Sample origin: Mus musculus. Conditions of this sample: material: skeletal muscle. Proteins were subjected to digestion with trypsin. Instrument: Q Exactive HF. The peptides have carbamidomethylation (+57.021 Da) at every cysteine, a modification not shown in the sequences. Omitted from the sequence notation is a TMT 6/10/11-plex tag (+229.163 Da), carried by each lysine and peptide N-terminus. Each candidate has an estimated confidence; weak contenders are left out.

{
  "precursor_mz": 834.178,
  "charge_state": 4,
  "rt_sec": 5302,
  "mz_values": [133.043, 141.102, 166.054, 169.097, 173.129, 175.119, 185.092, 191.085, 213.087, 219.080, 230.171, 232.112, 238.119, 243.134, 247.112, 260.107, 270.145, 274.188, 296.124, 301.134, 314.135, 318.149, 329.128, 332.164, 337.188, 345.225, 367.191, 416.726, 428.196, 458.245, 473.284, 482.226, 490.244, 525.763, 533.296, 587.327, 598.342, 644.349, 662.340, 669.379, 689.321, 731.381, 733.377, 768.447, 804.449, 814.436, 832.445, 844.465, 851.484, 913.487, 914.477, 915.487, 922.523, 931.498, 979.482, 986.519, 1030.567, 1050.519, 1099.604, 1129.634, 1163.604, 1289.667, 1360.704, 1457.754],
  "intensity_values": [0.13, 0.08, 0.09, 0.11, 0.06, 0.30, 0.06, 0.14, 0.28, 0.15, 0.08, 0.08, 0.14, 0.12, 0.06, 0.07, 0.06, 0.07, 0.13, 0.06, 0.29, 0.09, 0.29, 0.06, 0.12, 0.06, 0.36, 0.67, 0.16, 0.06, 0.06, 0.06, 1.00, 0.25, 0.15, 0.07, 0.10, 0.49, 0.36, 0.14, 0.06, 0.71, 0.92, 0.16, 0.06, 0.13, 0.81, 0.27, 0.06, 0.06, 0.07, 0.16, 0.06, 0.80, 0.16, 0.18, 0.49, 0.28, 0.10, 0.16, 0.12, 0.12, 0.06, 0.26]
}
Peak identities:
imm. C(cam)	133.043
int(PA-CO)	141.102
int(PA)	169.097
y1	175.119
int(PD-CO)	185.092
int(M[Oxidation]A-CO)	191.085
int(PD)	213.087
int(M[Oxidation]A)	219.080
whole tag	230.171
int(CV-CO)	232.112
int(LE)	243.134
int(VM[Oxidation])	247.112
int(CV)	260.107
int(TPA)	270.145
y2	274.188
int(TPD-H2O)	296.124
int(TPD)	314.135
int(AVM[Oxidation])	318.149
int(PAC)	329.128
int(M[Oxidation]AL)	332.164
y3	345.225
int(PACV)	428.196
y4	473.284
int(PDTPA)	482.226
b3	533.296
y5	587.327
b4-CH4SO	598.342
y6	644.349
b4	662.340
b5-CH4SO	669.379
y7	731.381
b5	733.377
b6-CH4SO	768.447
a6	804.449
b6-H2O	814.436
b6	832.445
y8	844.465
y9-H2O	913.487
y9-NH3	914.477
b7-CH4SO	915.487
y9	931.498
b7	979.482
b8-CH4SO	986.519
y10	1030.567
b8	1050.519
b9-CH4SO	1099.604
y11	1129.634
b9	1163.604
y12	1289.667
y13	1360.704
y14	1457.754
Proposed sequence: M[Oxidation]GVEAVM[Oxidation]ALLEGTPDTPACVVSLSGNQAVR
Assignment confidence: secure
Mods: oxidation on M1 and oxidation on M7
Calculated monoisotopic mass: 3332.6617 Da
Matched intensity: 78%
Bonds covered: 21 of 29
Measured neutral mass: 3332.683 Da
Stretches of unproven order: M1-V3, L10-T16